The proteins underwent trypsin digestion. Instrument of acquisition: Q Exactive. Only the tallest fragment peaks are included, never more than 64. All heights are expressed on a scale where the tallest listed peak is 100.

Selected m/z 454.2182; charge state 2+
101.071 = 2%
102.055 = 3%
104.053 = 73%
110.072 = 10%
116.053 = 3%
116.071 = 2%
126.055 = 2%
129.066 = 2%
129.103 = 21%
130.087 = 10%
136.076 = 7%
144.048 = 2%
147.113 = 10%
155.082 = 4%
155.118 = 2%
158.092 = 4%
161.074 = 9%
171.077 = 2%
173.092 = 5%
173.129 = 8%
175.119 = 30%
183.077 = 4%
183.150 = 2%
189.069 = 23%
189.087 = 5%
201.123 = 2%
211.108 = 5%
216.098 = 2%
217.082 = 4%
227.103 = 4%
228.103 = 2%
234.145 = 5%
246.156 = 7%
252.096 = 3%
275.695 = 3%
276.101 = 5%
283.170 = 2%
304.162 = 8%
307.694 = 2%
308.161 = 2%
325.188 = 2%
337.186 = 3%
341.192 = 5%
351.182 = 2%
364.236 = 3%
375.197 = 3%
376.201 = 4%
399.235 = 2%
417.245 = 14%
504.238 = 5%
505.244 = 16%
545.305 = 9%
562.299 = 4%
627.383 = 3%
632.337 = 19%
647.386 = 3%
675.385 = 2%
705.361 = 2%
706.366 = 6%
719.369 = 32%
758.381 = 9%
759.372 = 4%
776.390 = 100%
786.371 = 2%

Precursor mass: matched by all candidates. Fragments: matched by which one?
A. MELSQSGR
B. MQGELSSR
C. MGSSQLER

Answer C: MGSSQLER.

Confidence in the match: 0.99
Annotated peaks:
175.119 → y1+
304.162 → y2+
417.245 → y3+
545.305 → y4+
632.337 → y5+
719.369 → y6+
776.390 → y7+
189.069 → b2+
276.101 → b3+
158.092 → y1-NH3+
399.235 → y3-H2O+
308.161 → y5-NH3++
351.182 → y6-H2O++
758.381 → y7-H2O+
161.074 → a2+
216.098 → int(SQ)
101.071 → imm(Q)
102.055 → imm(E)
104.053 → imm(M)